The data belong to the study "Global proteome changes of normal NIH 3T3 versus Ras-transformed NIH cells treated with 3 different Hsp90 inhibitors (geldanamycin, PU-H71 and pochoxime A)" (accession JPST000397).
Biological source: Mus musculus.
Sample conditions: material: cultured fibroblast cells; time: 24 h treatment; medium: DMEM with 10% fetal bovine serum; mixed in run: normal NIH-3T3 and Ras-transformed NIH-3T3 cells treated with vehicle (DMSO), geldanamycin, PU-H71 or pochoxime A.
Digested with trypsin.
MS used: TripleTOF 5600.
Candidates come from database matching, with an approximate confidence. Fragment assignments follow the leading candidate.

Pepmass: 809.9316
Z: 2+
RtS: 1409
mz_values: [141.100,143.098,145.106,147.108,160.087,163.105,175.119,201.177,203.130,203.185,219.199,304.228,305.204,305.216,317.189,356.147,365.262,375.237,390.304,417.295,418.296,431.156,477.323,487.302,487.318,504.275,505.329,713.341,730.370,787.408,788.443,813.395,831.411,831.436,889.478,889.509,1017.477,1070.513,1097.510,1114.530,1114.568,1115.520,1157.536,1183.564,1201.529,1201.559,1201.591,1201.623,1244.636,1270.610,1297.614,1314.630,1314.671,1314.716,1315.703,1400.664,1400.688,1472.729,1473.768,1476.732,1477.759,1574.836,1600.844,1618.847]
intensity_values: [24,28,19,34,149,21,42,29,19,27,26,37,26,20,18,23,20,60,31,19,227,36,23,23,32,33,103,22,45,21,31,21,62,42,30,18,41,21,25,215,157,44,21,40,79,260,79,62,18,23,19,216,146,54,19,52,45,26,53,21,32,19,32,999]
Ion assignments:
| m/z | ion |
|---|---|
| 175.119 | y1 |
| 356.147 | internal PEE |
| 375.237 | y3 |
| 390.304 | a1 |
| 418.296 | b1 |
| 487.318 | b2-H2O |
| 504.275 | y4 |
| 505.329 | b2 |
| 713.341 | y6-NH3 |
| 730.370 | y6 |
| 788.443 | b5 |
| 813.395 | y7-H2O |
| 831.411 | y7 |
| 889.478 | b6 |
| 1017.477 | y9 |
| 1097.510 | y10-NH3 |
| 1114.530 | y10 |
| 1183.564 | y11-H2O |
| 1201.559 | y11 |
| 1244.636 | b9 |
| 1618.847 | precursor |
Likeliest peptide: [iTRAQ8plex]-LSPGETPEESLR [0.99]
Monoisotopic mass: 1617.8517 Da | Backbone bonds with an ion: 8 of 11 | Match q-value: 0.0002 | Protein: Phostensin (Ppp1r18, Q8BQ30) | Taxon: Mus musculus | Observed mass: 1617.849 Da | Residues the ladder does not order: G4-E5, P7-E8, S10-L11